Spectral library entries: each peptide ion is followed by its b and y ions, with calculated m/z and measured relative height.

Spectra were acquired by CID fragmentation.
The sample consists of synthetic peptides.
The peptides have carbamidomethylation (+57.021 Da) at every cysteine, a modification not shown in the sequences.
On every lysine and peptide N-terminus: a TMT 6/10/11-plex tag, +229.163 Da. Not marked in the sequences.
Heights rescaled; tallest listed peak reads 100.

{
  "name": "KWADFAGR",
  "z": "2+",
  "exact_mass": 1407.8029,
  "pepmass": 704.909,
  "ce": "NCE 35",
  "mz": [232.140, 450.246, 480.289, 553.824, 565.273, 587.428, 589.342, 617.853, 636.310, 773.507, 822.389, 844.545, 959.571, 1177.677, 1234.698],
  "intensity": [1, 100, 13, 3, 4, 11, 6, 6, 2, 3, 7, 3, 93, 1, 7],
  "assignment": ["y2", "y4", "b4++", "b5++", "y5", "b1", "b6++", "b7++", "y6", "b2", "y7", "b3", "b4", "b6", "b7"]
}

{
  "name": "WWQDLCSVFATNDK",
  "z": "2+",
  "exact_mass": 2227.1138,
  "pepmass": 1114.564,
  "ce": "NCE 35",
  "mz": [376.276, 416.250, 491.303, 602.329, 605.346, 706.393, 730.387, 749.874, 777.430, 845.414, 906.943, 924.499, 958.498, 1023.567, 1118.529, 1205.561, 1270.630, 1304.630, 1383.714, 1451.698, 1498.741, 1522.735, 1623.783, 1626.799, 1737.826, 1812.879, 1852.853],
  "intensity": [35, 13, 5, 13, 10, 20, 15, 1, 24, 100, 3, 46, 22, 11, 12, 15, 27, 21, 61, 21, 19, 14, 5, 10, 3, 15, 27],
  "assignment": ["y1", "b1", "y2", "b2", "y3", "y4", "b3", "y11++", "y5", "b4", "y13++", "y6", "b5", "y7", "b6", "b7", "y9", "b8", "y10", "b9", "y11", "b10", "b11", "y12", "b12", "y13", "b13"]
}

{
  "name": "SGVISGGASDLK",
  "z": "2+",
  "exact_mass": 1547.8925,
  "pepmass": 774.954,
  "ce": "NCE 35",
  "mz": [317.202, 374.224, 376.276, 473.292, 489.360, 586.376, 604.387, 673.408, 691.419, 730.430, 762.456, 787.451, 819.477, 858.488, 876.499, 945.520, 963.531, 1060.547, 1076.615, 1173.631, 1175.683, 1232.705],
  "intensity": [5, 12, 15, 40, 95, 31, 6, 19, 11, 8, 6, 6, 9, 11, 28, 9, 53, 100, 35, 11, 4, 9],
  "assignment": ["b1", "b2", "y1", "b3", "y2", "b4", "y3", "b5", "y4", "b6", "y5", "b7", "y6", "b8", "y7", "b9", "y8", "b10", "y9", "b11", "y10", "y11"]
}